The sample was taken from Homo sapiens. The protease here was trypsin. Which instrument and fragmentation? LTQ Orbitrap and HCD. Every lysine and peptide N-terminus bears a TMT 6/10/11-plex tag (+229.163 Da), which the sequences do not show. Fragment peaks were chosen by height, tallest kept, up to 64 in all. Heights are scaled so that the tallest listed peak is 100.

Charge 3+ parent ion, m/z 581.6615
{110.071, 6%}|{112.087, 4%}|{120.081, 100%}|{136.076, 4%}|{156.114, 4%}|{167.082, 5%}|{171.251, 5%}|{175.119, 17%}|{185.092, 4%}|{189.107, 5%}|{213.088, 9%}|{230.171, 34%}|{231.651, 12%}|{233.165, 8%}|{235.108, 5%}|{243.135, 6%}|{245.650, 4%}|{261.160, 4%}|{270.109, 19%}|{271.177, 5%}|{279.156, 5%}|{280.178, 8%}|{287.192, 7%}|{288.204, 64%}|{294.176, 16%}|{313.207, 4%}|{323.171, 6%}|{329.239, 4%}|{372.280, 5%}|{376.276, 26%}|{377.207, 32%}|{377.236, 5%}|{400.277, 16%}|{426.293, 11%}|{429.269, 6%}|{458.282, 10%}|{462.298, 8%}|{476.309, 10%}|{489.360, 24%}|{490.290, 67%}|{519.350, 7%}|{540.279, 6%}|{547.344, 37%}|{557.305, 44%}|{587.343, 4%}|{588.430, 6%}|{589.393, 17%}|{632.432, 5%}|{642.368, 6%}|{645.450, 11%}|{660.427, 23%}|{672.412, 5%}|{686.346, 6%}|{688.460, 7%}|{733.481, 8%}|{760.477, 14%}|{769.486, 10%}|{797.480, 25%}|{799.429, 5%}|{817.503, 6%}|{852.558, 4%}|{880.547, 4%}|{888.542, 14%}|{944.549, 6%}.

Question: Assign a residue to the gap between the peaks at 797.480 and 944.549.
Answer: Here the gap is 147.069, a match for phenylalanine (F) with its residue mass of 147.068.

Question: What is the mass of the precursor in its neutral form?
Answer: Taking the proton mass 1.00728 off the m/z and then multiplying by 3 gives 1741.963 Da.

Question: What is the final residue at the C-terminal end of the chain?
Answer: R = arginine.

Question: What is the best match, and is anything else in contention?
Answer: {"M[+15.9949]LPPLFLEPGDLR": 0.99}

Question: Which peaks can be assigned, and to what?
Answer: 112.09 is immonium R-NH3, 120.08 is immonium F, 175.12 is y1, 230.17 is intact tag, 233.17 is internal LF-CO, 243.14 is internal LE, 261.16 is internal LF, 270.11 is internal PGD, 271.18 is y2-NH3, 279.16 is y5++, 288.20 is y2, 377.21 is b1, 426.29 is b2-CH4SO, 462.30 is a2, 490.29 is b2, 540.28 is y5-NH3, 557.31 is y5, 587.34 is b3, 686.35 is y6, 733.48 is b5-CH4SO, 769.49 is a5, 797.48 is b5, 799.43 is y7, 880.55 is b6-CH4SO, 944.55 is b6